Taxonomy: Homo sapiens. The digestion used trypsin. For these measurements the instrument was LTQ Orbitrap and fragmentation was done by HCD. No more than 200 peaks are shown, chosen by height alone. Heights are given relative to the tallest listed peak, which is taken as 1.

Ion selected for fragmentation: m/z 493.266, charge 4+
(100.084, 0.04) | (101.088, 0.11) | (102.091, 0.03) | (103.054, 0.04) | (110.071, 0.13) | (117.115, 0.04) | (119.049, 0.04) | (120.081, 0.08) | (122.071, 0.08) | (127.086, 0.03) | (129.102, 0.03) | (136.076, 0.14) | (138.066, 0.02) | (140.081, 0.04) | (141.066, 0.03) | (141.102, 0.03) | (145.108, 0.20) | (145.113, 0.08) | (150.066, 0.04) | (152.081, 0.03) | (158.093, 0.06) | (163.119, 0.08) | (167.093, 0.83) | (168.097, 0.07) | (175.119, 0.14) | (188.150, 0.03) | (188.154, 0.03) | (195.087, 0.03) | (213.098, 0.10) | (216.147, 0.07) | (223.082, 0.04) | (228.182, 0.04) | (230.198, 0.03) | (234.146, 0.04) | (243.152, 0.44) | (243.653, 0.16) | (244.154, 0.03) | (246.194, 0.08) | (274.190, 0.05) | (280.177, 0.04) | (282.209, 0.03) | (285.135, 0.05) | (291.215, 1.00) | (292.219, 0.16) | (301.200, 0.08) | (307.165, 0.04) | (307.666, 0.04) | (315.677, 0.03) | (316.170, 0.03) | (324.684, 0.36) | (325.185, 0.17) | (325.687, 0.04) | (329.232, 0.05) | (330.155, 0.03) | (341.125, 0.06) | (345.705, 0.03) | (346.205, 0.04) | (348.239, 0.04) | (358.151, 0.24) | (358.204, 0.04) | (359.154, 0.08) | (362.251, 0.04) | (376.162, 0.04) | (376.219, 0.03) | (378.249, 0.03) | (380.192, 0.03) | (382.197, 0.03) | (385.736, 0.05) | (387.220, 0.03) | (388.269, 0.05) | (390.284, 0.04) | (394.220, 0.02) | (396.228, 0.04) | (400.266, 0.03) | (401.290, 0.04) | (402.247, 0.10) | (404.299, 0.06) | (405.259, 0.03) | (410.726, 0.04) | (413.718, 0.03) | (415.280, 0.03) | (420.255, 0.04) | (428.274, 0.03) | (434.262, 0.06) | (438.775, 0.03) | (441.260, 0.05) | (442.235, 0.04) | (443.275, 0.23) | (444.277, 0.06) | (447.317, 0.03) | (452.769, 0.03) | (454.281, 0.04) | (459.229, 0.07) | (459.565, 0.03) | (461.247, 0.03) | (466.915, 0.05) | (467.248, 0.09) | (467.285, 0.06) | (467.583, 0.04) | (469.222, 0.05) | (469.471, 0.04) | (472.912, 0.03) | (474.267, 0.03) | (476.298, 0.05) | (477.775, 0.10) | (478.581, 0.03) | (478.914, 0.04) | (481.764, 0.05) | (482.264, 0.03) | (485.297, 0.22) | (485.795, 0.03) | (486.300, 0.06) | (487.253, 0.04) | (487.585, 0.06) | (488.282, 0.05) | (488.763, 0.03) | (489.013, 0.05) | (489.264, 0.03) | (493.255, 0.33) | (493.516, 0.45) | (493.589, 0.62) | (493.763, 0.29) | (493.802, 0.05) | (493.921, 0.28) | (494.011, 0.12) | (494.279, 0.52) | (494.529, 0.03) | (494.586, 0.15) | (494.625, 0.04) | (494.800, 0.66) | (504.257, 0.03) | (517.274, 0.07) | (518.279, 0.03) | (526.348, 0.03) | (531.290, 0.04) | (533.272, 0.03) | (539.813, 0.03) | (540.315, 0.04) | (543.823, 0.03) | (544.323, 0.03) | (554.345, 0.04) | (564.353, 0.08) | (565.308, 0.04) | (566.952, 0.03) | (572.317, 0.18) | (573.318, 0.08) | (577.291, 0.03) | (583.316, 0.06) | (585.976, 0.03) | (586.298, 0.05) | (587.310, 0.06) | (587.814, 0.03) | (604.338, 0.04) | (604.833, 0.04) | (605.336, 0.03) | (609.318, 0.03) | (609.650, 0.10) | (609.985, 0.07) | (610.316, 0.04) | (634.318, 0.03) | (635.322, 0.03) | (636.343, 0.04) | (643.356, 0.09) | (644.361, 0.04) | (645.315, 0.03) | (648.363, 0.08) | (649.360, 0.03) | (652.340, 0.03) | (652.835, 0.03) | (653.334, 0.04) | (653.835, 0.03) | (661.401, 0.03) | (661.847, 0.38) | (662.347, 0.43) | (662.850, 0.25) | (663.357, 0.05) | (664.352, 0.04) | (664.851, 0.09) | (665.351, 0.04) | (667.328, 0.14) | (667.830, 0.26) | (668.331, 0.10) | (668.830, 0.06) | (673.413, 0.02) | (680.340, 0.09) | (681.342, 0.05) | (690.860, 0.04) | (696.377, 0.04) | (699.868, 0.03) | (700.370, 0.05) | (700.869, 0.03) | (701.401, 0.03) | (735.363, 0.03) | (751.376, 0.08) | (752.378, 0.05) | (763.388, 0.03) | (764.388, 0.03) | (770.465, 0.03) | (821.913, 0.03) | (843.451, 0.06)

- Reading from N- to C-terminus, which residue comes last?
  Lysine [K].

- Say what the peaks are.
  y1 291.215, y2 485.297, y2²⁺ 243.152, y3 648.363, y3²⁺ 324.684, y4 763.388, y4²⁺ 382.197, y7²⁺ 664.352, y8²⁺ 699.868, y8³⁺ 466.915, b1 216.147, b2 329.232, b3 443.275, b4 572.317, b5 643.356, b7²⁺ 539.813, b8²⁺ 604.338, b9²⁺ 661.847, y1-NH3 274.190, y2-H2O 467.285, y3-NH3²⁺ 316.170, y8-H2O²⁺ 690.860, b9-NH3²⁺ 653.334, a1 188.150, a3 415.280, a4 544.323, parent-H2O⁴⁺ 488.763, parent-NH3⁴⁺ 489.013, K[+144.1021]ED internal 517.274, YK[+144.1021]E internal 565.308, YK[+144.1021]ED internal 680.340, imm. H 110.071, imm. Y 136.076, reporter ion 117.115, y2²⁺ M+1 243.653, y2²⁺ M+2 244.154, y1 M+1 292.219, y3²⁺ M+1 325.185, y3²⁺ M+2 325.687, b3 M+1 444.277, y2 M+1 486.300, parent-NH3⁴⁺ M+1 489.264, K[+144.1021]ED internal M+1 518.279, b7²⁺ M+1 540.315, b4 M+1 573.318, b5 M+1 644.361, b9-NH3²⁺ M+1 653.835, b9²⁺ M+1 662.347, b9²⁺ M+2 662.850, b9²⁺ M+3 663.357, YK[+144.1021]ED internal M+1 681.342, y4 M+1 764.388

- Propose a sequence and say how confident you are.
  [+144.1021]-AINEAYK[+144.1021]EDYH[+57.0215]K[+144.1021]
Estimated confidence: 0.90

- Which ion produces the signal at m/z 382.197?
  The ion at m/z 382.197 is y4²⁺, corresponding to the last 4 residues (DYHK), charge 2+.

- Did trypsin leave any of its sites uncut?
  Missed sites: 1, after K7.

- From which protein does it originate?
  Annexin A6 (ANXA6, P08133), residues 472 to 483.

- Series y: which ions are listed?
  y1, y2, y3, y4, y7 and y8.